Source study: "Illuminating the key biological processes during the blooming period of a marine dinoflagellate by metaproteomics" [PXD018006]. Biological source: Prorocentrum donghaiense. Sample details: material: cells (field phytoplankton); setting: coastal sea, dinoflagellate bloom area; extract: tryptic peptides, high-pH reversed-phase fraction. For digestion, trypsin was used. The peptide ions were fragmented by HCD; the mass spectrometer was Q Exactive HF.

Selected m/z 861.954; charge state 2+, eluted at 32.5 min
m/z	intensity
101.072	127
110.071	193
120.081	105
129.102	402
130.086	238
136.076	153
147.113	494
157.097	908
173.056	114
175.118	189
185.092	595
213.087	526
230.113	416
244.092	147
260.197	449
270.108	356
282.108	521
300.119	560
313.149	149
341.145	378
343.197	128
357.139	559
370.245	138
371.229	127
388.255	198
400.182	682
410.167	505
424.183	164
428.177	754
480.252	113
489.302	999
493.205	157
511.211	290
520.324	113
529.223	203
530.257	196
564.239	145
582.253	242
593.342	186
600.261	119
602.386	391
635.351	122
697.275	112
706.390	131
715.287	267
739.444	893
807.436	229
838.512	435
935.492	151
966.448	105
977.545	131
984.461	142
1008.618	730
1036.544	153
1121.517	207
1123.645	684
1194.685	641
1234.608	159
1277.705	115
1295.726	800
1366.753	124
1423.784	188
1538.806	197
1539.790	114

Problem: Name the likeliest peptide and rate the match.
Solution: SPDGATADGLVHITQIK (0.99)

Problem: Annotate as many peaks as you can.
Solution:
| m/z | ion |
|---|---|
| 489.302 | y(4) |
| 157.097 | a(2) |
| 739.444 | y(6) |
| 1295.726 | y(12) |
| 428.177 | b(5) |
| 1008.618 | y(9) |
| 1123.645 | y(10) |
| 400.182 | a(5) |
| 1194.685 | y(11) |
| 185.092 | b(2) |
| 300.119 | b(3) |
| 357.139 | b(4) |
| 213.087 | internal PD |
| 282.108 | b(3)-H2O |
| 410.167 | b(5)-H2O |
| 147.113 | y(1) |
| 260.197 | y(2) |
| 838.512 | y(7) |
| 230.113 | internal TQ |
| 129.102 | y(1)-H2O |
| 602.386 | y(5) |
| 341.145 | internal PDGA |
| 270.108 | internal PDG |
| 511.211 | b(6)-H2O |
| 715.287 | b(8) |
| 582.253 | b(7)-H2O |
| 130.086 | y(1)-NH3 |
| 1121.517 | b(12) |
| 529.223 | b(6) |
| 388.255 | y(3) |
| 1538.806 | y(15) |
| 110.071 | imm H |
| 1423.784 | y(14) |
| 1234.608 | b(13) |
| 244.092 | internal DGA |
| 984.461 | b(11) |
| 370.245 | y(3)-H2O |
| 343.197 | internal ITQ |
| 371.229 | y(3)-NH3 |
| 101.072 | imm Q |
| 600.261 | b(7) |
| 173.056 | internal DG |
| 480.252 | internal HITQ |
| 697.275 | b(8)-H2O |
| 966.448 | b(11)-H2O |

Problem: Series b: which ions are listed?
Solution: b2, b3, b4, b5, b6, b7, b8, b11, b12 and b13.

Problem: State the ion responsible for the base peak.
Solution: m/z 489.302 = y(4); the last 4 residues (TQIK), charge 1+.

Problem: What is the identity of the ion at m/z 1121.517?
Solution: m/z 1121.517, ion b(12), the first 12 residues (SPDGATADGLVH), charge 1+.